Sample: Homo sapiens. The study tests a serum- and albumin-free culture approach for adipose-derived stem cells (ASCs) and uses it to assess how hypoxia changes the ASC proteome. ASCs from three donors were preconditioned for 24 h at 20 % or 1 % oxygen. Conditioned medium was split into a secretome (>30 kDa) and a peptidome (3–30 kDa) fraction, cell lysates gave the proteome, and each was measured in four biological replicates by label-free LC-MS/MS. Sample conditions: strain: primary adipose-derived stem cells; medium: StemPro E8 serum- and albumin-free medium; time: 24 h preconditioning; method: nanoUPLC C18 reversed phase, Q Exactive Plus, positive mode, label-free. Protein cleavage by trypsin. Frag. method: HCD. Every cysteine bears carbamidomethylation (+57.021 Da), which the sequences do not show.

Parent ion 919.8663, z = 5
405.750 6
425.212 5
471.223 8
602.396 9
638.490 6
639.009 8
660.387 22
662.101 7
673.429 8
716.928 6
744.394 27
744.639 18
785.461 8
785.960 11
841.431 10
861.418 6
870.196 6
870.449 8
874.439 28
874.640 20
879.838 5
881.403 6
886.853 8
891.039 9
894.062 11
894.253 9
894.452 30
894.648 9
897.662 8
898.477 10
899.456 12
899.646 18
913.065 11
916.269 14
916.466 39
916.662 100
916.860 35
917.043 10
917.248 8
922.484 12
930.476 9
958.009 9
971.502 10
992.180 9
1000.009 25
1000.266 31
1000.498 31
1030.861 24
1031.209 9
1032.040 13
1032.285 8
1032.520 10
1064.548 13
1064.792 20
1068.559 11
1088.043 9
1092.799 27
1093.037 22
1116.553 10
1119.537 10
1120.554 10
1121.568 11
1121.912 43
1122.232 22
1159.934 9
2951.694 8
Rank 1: NLNEKDYELLCLDGTRKPVEEYANCHLARAPNHAVVTRK as its M+1 isotope (prob. 0.85); something unlisted (prob. 0.15)
Monoisotopic mass: 4593.2969 Da | Bond coverage: 12 of 38 | Species: Homo sapiens | Observed mass: 4594.295 Da (M+1 peak) | Residues the ladder does not order: N1-E4, K5-L9, C11-D13, G14-Y22, N24-C25, A28-N32, V35-K39
Fragment assignments: y7(2+) = 405.75, b4 = 471.22, y5 = 602.40, y17(3+) = 639.01, y12(2+) = 660.39, y6 = 673.43, y13(2+) = 716.93, y14(2+) = 785.46, y14(2+) isotope = 785.96, b15-17(2+) = 881.40, p-17(5+) = 916.27, p-17(5+) isotope = 916.47, p-17(5+) 2nd isotope = 916.66, p-17(5+) 3rd isotope = 916.86, y16(2+) = 922.48, y17(2+) = 958.01, y26(3+) = 992.18, b9 = 1119.54, y29(3+) = 1121.57, y29(3+) isotope = 1121.91